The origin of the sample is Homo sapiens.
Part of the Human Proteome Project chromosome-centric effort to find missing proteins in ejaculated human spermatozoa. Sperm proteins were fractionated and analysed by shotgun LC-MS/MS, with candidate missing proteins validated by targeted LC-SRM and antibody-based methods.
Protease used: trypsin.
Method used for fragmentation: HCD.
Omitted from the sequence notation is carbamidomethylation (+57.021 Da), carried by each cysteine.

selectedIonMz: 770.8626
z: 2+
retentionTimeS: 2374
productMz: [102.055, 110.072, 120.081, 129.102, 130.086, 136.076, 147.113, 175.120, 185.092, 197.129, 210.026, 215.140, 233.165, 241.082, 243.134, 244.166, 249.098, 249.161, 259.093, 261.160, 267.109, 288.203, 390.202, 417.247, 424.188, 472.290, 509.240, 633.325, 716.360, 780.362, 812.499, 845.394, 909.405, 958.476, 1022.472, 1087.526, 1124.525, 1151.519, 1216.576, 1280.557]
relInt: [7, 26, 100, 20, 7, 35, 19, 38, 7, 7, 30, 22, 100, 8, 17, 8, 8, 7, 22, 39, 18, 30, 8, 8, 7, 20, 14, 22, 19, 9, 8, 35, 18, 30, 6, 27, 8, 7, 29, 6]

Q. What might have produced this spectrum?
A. FLEEIEM[Oxidation]SEEIR
Reliability: 0.99

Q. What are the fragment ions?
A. {"102.055": "imm E", "120.081": "imm F", "175.120": "y1", "215.140": "internal LE-CO", "233.165": "a2", "241.082": "internal EE-H2O", "243.134": "internal LE", "259.093": "internal EE", "261.160": "b2", "288.203": "y2", "390.202": "b3", "417.247": "y3", "633.325": "y5", "716.360": "y6-CH4SO", "780.362": "y6", "909.405": "y7", "1022.472": "y8", "1087.526": "y9-CH4SO", "1151.519": "y9", "1216.576": "y10-CH4SO", "1280.557": "y10"}

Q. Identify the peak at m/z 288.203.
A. The ion observed at m/z 288.203 is y2. It represents the last 2 residues (IR), charge 1+.

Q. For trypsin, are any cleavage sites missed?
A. Count: 0.

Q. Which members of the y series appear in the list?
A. y1, y2, y3, y5, y6, y7, y8, y9 and y10.